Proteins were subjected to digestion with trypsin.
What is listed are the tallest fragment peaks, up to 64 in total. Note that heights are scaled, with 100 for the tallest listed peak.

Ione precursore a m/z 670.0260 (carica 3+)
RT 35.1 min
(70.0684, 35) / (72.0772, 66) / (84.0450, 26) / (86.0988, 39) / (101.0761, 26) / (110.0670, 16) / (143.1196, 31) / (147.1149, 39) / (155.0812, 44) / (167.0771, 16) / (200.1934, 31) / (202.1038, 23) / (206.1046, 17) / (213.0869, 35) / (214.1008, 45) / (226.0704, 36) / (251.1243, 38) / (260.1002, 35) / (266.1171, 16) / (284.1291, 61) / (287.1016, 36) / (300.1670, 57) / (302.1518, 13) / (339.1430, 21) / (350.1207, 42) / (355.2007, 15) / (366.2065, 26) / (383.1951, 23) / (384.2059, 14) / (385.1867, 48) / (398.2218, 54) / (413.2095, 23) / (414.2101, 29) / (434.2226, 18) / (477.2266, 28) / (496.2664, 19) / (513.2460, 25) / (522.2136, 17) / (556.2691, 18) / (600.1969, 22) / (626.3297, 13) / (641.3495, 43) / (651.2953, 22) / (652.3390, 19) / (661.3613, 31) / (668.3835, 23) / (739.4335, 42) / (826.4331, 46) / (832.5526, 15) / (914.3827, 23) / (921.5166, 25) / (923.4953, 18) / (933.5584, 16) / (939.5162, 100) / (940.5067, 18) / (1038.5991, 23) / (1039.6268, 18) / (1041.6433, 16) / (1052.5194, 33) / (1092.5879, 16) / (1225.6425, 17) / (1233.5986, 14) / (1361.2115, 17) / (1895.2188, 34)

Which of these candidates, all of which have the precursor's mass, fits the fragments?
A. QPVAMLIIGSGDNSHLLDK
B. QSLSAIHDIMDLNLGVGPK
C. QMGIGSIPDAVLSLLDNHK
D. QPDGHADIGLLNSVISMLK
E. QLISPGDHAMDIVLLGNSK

Result: C, QMGIGSIPDAVLSLLDNHK.

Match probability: 99%
Peak labels: 70.07 is P immonium | 84.05 is Q-NH3 immonium | 86.10 is L/I immonium | 147.11 is y_1 | 260.10 is b_2 | 284.13 is internal-PDA | 302.15 is internal-MGI | 355.20 is internal-GSIP | 383.20 is internal-PDAV | 398.22 is y_3 | 413.21 is internal-SIPD | 513.25 is y_4 | 556.27 is b_6-H2O | 626.33 is y_5 | 652.34 is y_12-H2O^2 | 661.36 is y_12^2 | 739.43 is y_6 | 826.43 is y_7 | 921.52 is y_8-H2O | 939.52 is y_8 | 940.51 is y_18^2 | 1038.60 is y_9 | 1052.52 is b_11-NH3 | 1092.59 is y_10-NH3